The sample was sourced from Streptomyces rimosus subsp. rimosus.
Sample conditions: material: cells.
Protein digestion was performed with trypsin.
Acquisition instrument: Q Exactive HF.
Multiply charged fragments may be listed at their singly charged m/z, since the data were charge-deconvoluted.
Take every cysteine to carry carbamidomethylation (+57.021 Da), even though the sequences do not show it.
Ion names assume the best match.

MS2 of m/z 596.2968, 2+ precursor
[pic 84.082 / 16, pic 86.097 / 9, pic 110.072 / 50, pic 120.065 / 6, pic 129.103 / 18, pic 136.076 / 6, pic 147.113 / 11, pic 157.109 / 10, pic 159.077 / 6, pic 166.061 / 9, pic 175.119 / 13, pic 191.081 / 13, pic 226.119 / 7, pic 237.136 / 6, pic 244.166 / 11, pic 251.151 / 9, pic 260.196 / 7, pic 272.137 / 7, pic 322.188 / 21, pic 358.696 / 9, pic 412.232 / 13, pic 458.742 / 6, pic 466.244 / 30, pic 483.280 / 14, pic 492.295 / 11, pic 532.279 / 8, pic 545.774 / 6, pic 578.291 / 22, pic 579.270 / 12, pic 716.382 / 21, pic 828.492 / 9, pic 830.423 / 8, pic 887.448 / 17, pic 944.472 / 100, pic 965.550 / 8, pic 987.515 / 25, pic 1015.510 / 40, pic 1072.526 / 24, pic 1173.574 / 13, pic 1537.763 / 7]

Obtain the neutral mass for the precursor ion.
First m/z − 1.00728, then × 2: 1190.579 Da.

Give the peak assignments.
- 120.065: y1
- 466.244: b4
- 716.382: b6
- 358.696: b6^2
- 830.423: b8
- 887.448: b9
- 944.472: b10
- 1015.510: b11
- 1072.526: b12
- 159.077: y2-18
- 237.136: b2-17
- 987.515: a11
- 251.151: int IH
- 86.097: imm(L/I)
- 110.072: imm(H)

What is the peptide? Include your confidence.
RPPDIHGGGGAGT - very high

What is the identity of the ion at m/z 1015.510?
m/z 1015.510: b11, the first 11 residues (RPPDIHGGGGA), charge 1+.

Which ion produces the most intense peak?
m/z 944.472, ion b10, the first 10 residues (RPPDIHGGGG), charge 1+.

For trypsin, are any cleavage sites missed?
None present.